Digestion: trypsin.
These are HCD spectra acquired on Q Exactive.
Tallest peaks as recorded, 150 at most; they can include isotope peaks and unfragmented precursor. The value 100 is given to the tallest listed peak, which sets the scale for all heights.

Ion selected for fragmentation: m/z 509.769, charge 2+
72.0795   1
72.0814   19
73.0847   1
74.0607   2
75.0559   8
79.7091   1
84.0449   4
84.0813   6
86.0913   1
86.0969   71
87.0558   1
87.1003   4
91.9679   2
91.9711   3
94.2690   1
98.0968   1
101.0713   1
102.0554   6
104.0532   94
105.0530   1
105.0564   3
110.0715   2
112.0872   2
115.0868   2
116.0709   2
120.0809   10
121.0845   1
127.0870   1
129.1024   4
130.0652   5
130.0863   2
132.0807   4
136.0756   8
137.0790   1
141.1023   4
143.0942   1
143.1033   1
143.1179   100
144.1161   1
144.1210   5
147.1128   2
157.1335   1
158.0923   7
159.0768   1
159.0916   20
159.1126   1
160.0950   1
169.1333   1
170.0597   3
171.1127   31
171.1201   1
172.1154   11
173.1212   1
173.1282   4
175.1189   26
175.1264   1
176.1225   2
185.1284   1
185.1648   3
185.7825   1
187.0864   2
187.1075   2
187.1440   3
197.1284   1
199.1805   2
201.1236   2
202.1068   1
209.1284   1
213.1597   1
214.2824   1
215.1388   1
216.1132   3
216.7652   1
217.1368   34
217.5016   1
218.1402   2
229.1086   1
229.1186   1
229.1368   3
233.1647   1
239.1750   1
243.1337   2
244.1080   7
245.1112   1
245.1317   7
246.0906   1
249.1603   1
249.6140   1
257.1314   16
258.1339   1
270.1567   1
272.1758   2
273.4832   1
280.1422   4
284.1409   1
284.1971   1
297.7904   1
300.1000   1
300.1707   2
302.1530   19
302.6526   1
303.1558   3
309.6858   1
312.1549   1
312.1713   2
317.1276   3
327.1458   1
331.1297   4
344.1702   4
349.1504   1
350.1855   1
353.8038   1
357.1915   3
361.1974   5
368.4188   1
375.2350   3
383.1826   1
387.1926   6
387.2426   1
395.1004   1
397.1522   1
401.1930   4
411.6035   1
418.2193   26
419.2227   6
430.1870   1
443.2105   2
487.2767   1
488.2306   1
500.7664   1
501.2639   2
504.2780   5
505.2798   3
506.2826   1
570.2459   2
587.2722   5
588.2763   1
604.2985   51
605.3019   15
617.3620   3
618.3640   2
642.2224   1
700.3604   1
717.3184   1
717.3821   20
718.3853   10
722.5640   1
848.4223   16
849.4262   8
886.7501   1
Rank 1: GIMLWGWR [0.99]
Molecular formula: C49H71N13O9S | Bonds covered: 6 of 7 | Neutral mass: 1017.523 Da
Peak assignments: 175.1189: y1+ +R, 361.1974: y2+ +W, 418.2193: y3+ +G, 604.2985: y4+ +W, 717.3821: y5+ +L, 848.4223: y6+ +M, 171.1127: b2+ +GI, 302.1530: b3+ +M, 158.0923: y1-NH3+, 344.1702: y2-NH3+, 401.1930: y3-NH3+, 587.2722: y4-NH3+, 700.3604: y5-NH3+, 284.1409: b3-H2O+, 143.1179: a2+, 500.7664: precursor-H2O++, 216.1132: internal WG-CO, 217.1368: internal IM-CO, 244.1080: internal WG, 245.1317: internal IM, 272.1758: internal LW-CO, 300.1707: internal LW, 357.1915: internal LWG, 430.1870: internal WGW, 488.2306: internal MLWG, 86.0969: immonium L/I, 104.0532: immonium M, 112.0872: immonium R-NH3, 159.0916: immonium W, 87.1003: immonium L/I isotope, 105.0564: immonium M isotope, 144.1210: a2+ isotope, 160.0950: immonium W isotope, 172.1154: b2+ isotope, 176.1225: y1+ isotope, 218.1402: internal IM-CO isotope, 245.1112: internal WG isotope, 303.1558: b3+ isotope, 419.2227: y3+ isotope, 588.2763: y4-NH3+ isotope, 605.3019: y4+ isotope, 718.3853: y5+ isotope, 849.4262: y6+ isotope